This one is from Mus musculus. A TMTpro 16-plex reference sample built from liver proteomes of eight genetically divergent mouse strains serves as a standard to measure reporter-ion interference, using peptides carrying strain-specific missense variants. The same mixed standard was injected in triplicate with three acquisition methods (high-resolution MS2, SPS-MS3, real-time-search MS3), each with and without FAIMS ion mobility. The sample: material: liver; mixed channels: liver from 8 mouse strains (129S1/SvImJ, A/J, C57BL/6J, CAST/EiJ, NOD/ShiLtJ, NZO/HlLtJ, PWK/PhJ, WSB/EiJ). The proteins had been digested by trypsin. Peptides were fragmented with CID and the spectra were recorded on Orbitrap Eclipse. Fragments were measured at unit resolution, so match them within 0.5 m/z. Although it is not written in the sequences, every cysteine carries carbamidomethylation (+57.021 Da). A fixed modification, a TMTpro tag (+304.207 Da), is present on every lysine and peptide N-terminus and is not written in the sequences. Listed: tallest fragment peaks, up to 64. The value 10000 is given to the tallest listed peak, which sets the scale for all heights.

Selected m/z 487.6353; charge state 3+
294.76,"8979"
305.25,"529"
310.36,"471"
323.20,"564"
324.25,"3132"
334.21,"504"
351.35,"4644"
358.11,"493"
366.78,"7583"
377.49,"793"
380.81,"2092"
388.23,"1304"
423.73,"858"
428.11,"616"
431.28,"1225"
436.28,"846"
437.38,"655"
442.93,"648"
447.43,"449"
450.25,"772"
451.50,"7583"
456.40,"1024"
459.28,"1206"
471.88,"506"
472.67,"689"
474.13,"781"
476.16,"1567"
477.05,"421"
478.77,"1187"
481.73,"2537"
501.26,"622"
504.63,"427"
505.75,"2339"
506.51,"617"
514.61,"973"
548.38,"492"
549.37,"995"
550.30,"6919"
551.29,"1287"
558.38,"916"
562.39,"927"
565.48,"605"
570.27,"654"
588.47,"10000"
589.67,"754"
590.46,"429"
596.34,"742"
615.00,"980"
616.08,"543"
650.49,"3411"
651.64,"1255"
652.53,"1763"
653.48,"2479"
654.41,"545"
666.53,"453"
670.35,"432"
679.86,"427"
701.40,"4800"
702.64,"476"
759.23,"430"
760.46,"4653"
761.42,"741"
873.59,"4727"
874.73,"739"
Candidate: MNPIIHK
Certainty: confident
Modifications: only the fixed ones; Chemical formula: C54[13C]14H115N13[15N]4O15S; Calculated mass: 1459.8830 Da; Precursor mass error: +0.7 ppm; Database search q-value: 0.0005; From protein: Tryptophan 2,3-dioxygenase (Tdo2, P48776); Residues: 381-387; Protein's organism: Mus musculus; Neutral mass: 1459.884 Da; Order not shown by the fragments: P3-I4
Fragment ions:
294.76,y2²⁺
351.35,y3²⁺
380.81,b4²⁺
436.28,b1
451.50,y1
456.40,y5²⁺
481.73,precursor-H2O³⁺
505.75,b6²⁺
550.30,b2
551.29,b2 iso1
588.47,y2
701.40,y3
760.46,b4
761.42,b4 iso1
873.59,b5
874.73,b5 iso1